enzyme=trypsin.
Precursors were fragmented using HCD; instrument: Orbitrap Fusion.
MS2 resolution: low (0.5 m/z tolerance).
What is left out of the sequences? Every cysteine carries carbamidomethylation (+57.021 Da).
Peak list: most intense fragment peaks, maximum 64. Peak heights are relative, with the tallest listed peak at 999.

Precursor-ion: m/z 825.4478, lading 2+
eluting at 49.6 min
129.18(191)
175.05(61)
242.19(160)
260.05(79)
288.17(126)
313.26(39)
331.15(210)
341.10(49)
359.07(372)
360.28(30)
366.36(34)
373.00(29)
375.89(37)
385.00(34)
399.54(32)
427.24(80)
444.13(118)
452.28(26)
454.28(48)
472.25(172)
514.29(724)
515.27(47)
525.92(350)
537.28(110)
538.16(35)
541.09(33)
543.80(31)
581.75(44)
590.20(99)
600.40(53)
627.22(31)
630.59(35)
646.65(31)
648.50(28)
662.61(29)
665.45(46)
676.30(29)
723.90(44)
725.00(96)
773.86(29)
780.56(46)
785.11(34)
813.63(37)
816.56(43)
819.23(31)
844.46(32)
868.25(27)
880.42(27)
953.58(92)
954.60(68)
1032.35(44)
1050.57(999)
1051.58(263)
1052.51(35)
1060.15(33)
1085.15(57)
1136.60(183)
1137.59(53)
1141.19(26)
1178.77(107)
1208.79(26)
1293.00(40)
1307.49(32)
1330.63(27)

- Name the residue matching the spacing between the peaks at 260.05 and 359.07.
  Here the gap is 99.02, a match for valine (V) with its residue mass of 99.07.

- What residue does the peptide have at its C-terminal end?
  It is arginine (R).

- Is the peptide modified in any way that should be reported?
  No, there is none to report.

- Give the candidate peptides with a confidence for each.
  SDGVIKPPAGVDPEIR - very high, 99%

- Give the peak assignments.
  242.19  b3-H2O
260.05  b3
288.17  y2
331.15  a4
341.10  b4-H2O
359.07  b4
444.13  a5
454.28  b5-H2O
472.25  b5
514.29  y4
515.27  y4 isotope
525.92  y10(2+)
590.20  y11(2+)
600.40  b6
816.56  prec-H2O(2+)
953.58  y9
954.60  y9 isotope
1050.57  y10
1051.58  y10 isotope
1136.60  b12
1137.59  b12 isotope
1178.77  y11

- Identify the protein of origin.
  Serine/threonine protein kinase (KEC54_05000, A0AAX3WHY4), residues 69 to 84 (not unique: other genes encoding it, 1).

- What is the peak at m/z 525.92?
  You are looking at y10(2+) at m/z 525.92, which corresponds to the last 10 residues (PPAGVDPEIR), charge 2+.